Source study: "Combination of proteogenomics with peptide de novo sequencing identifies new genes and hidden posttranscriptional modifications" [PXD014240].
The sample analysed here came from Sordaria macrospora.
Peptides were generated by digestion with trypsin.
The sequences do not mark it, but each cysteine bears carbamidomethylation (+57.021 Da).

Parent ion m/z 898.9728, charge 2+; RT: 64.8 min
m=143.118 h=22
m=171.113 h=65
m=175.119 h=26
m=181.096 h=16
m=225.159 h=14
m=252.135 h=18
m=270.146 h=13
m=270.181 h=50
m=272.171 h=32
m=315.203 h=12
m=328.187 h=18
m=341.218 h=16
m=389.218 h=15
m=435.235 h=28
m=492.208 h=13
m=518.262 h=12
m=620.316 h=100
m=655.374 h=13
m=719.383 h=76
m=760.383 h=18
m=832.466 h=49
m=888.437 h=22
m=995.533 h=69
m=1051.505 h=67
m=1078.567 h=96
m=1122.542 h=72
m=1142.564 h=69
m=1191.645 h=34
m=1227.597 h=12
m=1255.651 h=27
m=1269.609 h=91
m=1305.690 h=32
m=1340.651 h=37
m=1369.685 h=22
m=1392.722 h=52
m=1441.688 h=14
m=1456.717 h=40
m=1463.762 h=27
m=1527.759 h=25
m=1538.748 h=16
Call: AVVASNIM(+15.99)YIVGQYPR
Posterior probability: 99%
Other possibilities: -
Mods: oxidation on M8 | Precursor error: +1.1 ppm | Matched intensity: 67% | Source protein: Importin N-terminal domain-containing protein (SMACR_02502, A0A8S8ZG42)
Labelled peaks: 175.119 y1+ +R; 272.171 y2+ +P; 435.235 y3+ +Y; 620.316 y5+ +GQ; 719.383 y6+ +V; 832.466 y7+ +I; 995.533 y8+ +Y; 1142.564 y9+ +M(+15.99); 1255.651 y10+ +I; 1369.685 y11+ +N; 1456.717 y12+ +S; 1527.759 y13+ +A; 171.113 b2+ +AV; 270.181 b3+ +V; 341.218 b4+ +A; 655.374 b7+ +SNI; 1078.567 b10+ +M(+15.99)YI; 1191.645 y10-CH4SO+; 1305.690 y11-CH4SO+; 1392.722 y12-CH4SO+; 1463.762 y13-CH4SO+; 143.118 a2+
Looks chimeric with: EEPTAFAYQLEEVDR/2 at m/z 898.92, with 760.383 y6+; 888.437 y7+; 1051.505 y8+; 1122.542 y9+; 1269.609 y10+; 1340.651 y11+; 1441.688 y12+; 1538.748 y13+